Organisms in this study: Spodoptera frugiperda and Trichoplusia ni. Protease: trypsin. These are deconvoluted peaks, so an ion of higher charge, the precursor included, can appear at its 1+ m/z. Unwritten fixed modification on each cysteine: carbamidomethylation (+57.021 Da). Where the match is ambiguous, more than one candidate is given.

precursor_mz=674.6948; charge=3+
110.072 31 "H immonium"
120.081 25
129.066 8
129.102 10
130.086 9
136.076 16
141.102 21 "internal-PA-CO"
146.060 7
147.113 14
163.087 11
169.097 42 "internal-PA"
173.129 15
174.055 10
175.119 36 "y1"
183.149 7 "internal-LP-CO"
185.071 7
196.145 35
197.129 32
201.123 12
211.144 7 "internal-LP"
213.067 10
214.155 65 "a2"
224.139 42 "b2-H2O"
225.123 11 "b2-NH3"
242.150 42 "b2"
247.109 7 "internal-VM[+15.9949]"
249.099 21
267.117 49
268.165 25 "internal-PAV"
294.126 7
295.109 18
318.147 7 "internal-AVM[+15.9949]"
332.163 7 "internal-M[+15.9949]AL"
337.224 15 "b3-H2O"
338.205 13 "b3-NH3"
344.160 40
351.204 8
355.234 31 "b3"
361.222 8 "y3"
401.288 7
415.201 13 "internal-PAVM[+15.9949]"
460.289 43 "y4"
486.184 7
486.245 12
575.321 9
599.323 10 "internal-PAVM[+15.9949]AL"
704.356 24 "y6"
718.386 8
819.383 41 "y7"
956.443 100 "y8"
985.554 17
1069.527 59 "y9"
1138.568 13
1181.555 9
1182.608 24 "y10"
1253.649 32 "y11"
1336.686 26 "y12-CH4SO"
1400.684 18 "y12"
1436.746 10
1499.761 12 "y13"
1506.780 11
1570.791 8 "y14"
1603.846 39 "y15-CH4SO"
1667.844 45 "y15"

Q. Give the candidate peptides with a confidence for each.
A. QLLPAVM[+15.9949]ALLHDEDVSVR, probability 99%

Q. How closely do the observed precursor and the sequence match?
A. The m/z should be 674.6945 in theory, so the error is +0.5 ppm.